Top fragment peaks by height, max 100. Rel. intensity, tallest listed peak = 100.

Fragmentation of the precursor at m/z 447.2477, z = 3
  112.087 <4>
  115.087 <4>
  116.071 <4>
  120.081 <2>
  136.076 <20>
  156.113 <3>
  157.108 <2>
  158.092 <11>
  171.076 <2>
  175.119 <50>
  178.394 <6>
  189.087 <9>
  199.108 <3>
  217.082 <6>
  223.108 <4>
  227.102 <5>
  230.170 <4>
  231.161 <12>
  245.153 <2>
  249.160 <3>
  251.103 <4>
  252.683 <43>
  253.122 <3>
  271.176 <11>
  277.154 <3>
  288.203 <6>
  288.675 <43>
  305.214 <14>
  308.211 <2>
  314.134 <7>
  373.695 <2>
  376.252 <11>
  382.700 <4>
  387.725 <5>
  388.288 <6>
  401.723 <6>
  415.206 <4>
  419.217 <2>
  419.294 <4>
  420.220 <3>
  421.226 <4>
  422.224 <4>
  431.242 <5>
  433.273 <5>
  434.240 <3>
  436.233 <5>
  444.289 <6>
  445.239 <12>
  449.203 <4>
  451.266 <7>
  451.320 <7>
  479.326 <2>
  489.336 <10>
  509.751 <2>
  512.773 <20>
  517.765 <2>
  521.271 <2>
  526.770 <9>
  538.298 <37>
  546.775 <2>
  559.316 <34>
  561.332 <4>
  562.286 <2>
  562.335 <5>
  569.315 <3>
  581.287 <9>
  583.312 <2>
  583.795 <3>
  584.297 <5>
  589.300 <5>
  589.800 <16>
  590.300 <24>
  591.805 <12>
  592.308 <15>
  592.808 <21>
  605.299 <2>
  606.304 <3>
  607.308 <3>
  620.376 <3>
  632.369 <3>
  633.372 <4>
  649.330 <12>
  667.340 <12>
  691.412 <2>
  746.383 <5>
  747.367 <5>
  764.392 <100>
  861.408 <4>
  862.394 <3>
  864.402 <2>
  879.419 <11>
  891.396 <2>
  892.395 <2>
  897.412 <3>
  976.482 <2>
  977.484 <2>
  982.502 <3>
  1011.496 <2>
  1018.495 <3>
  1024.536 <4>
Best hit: [TMTpro]-RDPESYLR (prob. 99%)
Modifications: a TMTpro tag on the N-terminus
Formula: C52[13C]7H95N15[15N]2O18
Calculated monoisotopic mass: 1338.7217 Da
Precursor error: -0.3 ppm
Intensity explained: 58%
Bond coverage: 7 of 7
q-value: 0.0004
Source protein: Large ribosomal subunit protein mL57 (MRPL15, P36523)
Location: 43-50
Species: Saccharomyces cerevisiae
Order not fixed by the main ion series: none
Matched peaks: 175.119 = y1 | 288.203 = y2 | 451.266 = y3 | 538.298 = y4 | 667.340 = y5 | 764.392 = y6 | 382.700 = y6^2 | 879.419 = y7 | 231.161 = b1^2 | 288.675 = b2^2 | 401.723 = b4^2 | 445.239 = b5^2 | 526.770 = b6^2 | 583.312 = b7^2 | 157.108 = y1-H2O | 158.092 = y1-NH3 | 271.176 = y2-NH3 | 434.240 = y3-NH3 | 521.271 = y4-NH3 | 649.330 = y5-H2O | 746.383 = y6-H2O | 747.367 = y6-NH3 | 373.695 = y6-H2O^2 | 861.408 = y7-H2O | 862.394 = y7-NH3 | 559.316 = b2-NH3 | 436.233 = b5-H2O^2 | 517.765 = b6-H2O^2 | 189.087 = internal ES-CO | 199.108 = internal PE-CO | 217.082 = internal ES | 223.108 = internal SY-CO | 227.102 = internal PE | 249.160 = internal YL-CO | 251.103 = internal SY | 277.154 = internal YL | 314.134 = internal PES | 112.087 = Imm-R-NH3 | 136.076 = Imm-Y | 305.214 = intact tag

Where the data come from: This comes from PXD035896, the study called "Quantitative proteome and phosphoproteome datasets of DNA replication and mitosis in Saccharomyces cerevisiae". Material from Saccharomyces cerevisiae was analysed. Sample conditions: strain: W303; material: cells; genotype: wild type; medium: YEPD (yeast extract, peptone, glucose); method: TMT isobaric labelling. The peptides come from proteins digested with trypsin. Fragmentation = HCD.